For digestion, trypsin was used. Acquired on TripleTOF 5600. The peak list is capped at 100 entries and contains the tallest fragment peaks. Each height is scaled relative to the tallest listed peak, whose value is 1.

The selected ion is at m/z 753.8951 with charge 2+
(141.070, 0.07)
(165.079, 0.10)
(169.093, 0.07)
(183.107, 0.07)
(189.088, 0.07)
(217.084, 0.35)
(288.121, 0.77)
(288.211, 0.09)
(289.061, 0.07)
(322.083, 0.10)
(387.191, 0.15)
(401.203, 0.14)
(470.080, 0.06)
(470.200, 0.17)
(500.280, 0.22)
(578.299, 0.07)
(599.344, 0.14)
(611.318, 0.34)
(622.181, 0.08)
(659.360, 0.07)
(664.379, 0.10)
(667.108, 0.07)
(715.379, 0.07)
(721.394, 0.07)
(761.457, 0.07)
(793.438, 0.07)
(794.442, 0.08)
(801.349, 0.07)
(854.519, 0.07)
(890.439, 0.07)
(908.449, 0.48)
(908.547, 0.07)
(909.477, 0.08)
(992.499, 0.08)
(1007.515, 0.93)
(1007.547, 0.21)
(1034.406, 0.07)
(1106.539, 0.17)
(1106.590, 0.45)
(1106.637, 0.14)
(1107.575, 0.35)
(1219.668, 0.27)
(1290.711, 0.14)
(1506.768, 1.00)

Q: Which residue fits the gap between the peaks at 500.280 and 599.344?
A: Gap of 99.064 observed, consistent with residue mass 99.068 for valine (V).

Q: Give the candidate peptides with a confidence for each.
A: {"SEAIVVDENYVLR": "99%"}

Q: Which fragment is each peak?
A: {"189.088": "a2", "217.084": "b2", "288.121": "b3", "401.203": "b4", "500.280": "b5", "599.344": "b6", "664.379": "y5", "890.439": "y7-H2O", "908.449": "y7", "1007.515": "y8", "1106.590": "y9", "1219.668": "y10", "1290.711": "y11"}